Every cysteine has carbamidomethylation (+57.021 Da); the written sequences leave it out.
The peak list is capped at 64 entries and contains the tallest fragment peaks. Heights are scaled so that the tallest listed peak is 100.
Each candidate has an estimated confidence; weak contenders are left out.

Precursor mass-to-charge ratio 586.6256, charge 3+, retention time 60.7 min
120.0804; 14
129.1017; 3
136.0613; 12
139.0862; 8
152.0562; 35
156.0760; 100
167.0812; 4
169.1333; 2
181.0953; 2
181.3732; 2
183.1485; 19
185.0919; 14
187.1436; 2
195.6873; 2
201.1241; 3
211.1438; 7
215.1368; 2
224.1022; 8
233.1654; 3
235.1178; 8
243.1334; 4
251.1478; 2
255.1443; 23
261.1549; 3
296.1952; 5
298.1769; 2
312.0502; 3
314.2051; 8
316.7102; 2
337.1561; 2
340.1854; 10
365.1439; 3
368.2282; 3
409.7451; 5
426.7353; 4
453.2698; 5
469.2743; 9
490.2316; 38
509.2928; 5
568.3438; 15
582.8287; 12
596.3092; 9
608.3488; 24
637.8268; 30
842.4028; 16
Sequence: S(+79.97)PSELFAQHIVTIVH, 0.70; SPS(+79.97)ELFAQHIVTIVH, 0.30
The peaks do not settle the modification site.
Taxon: Homo sapiens
Fragment matches under the best match:
156.0760  y1
255.1443  y2
368.2282  y3
469.2743  y4
568.3438  y5
409.7451  y7^2+
509.2928  y9^2+
582.8287  y10^2+
167.0812  b2-H3PO4
842.4028  b8-H3PO4
490.2316  b9-H3PO4^2+
596.3092  b11-H3PO4^2+
185.0919  int. PS
187.1436  int. TI-CO
201.1241  int. VT
215.1368  int. TI
243.1334  int. EL
251.1478  int. HI
296.1952  int. IVT-H2O
314.2051  int. IVT
120.0804  Imm-F

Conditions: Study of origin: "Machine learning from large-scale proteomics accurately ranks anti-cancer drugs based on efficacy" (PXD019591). Sample species: Homo sapiens. The digesting enzyme was trypsin. The peptides were measured on Q Exactive Plus.